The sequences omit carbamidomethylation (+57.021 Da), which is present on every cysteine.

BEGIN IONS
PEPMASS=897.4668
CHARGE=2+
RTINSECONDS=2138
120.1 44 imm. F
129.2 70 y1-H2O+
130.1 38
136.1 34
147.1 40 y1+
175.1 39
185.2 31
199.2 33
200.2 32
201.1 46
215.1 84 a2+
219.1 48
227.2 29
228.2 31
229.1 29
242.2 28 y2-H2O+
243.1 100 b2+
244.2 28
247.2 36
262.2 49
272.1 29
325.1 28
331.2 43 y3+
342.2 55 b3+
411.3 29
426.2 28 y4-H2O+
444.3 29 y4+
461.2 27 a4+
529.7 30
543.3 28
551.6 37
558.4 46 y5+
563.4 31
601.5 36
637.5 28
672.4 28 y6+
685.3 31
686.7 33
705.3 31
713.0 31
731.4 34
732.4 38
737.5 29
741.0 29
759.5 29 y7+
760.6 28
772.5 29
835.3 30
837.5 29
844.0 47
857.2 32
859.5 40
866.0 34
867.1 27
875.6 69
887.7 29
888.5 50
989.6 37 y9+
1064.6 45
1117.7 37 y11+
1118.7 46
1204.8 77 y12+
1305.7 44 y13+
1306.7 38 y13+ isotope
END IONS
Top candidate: EIVFTSGATESNNLAIK
Confidence: 0.99
Formula: C78H128N20O28
Precursor error: -0.9 ppm
Intensity explained: 36%
Cleavages seen: 12 of 16
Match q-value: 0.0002
From protein: Cysteine desulfurase IscS (iscS, P57657)
Location: 68-84

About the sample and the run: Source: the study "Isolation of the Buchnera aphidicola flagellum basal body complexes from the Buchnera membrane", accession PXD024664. Biological source: Buchnera aphidicola str. APS (Acyrthosiphon pisum). Experimental condition: strain: APS (symbiont of Acyrthosiphon pisum); material: Buchnera cells isolated from pea aphids; host: Acyrthosiphon pisum line LSR1, 4th instar. The protein sample was treated with trypsin for digestion. Recorded on Orbitrap Fusion. Fragments were measured at unit resolution, so match them within 0.5 m/z.